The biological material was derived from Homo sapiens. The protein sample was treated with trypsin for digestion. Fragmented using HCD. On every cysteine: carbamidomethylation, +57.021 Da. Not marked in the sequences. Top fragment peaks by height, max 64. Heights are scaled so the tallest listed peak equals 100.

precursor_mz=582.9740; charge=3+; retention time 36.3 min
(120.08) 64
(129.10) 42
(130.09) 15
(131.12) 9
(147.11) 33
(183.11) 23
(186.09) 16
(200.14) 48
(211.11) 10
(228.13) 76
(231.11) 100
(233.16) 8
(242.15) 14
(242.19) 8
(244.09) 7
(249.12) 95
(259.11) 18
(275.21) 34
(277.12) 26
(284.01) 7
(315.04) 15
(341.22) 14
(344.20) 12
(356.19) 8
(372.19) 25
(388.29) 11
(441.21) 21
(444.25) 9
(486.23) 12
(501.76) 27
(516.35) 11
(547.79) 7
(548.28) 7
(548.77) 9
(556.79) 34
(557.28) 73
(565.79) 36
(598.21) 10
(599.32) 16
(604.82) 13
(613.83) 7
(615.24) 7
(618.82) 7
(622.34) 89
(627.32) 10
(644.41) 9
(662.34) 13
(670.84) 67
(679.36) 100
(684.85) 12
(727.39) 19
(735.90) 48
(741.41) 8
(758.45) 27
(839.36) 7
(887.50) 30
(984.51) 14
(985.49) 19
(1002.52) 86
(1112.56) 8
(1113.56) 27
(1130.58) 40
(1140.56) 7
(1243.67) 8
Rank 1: EFLNLQDENQQLKK, probability 0.99
Mods: none | Precursor mass error: +3.1 ppm | Protein: RUN and FYVE domain-containing protein 2 (RUFY2, Q8WXA3) | Location: 486-499 | Measured neutral mass: 1745.900 Da | Order taken from the database: E1-F2
Fragment ions:
120.08,imm(F)
129.10,y1-H2O
130.09,y1-NH3
147.11,y1
200.14,int LN-CO
228.13,int LN
242.15,int LQ
242.19,int LK
244.09,int QD
249.12,a2
259.11,b2-H2O
275.21,y2
277.12,b2
341.22,int LNL
356.19,int NLQ
372.19,b3-H2O
388.29,y3
444.25,y7²⁺
486.23,b4-H2O
501.76,y8²⁺
516.35,y4
556.79,y9-H2O²⁺
557.28,y9-NH3²⁺
565.79,y9²⁺
599.32,b5-H2O
613.83,y10-NH3²⁺
622.34,y10²⁺
644.41,y5
670.84,y11-NH3²⁺
679.36,y11²⁺
735.90,y12²⁺
758.45,y6
887.50,y7
984.51,y8-H2O
985.49,y8-NH3
1002.52,y8
1113.56,y9-NH3
1130.58,y9
1243.67,y10